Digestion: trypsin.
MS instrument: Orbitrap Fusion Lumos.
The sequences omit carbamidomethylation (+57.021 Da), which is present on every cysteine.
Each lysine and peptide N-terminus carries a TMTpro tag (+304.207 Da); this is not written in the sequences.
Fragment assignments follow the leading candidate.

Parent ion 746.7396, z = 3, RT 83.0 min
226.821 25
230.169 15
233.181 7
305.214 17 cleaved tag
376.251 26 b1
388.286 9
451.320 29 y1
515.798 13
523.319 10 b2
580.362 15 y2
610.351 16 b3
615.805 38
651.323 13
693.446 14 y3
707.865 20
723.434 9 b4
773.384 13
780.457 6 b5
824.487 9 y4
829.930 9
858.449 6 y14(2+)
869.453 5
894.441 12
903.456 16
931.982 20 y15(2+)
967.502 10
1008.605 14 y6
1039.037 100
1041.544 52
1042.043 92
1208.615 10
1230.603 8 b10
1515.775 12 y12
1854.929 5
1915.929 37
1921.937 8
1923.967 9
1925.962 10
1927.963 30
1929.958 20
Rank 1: AFSIGGGQADALMLEK with a sodium ion in place of a proton (+21.982 Da); the site is not settled, fairly confident, 90%
Measured neutral mass: 2237.197 Da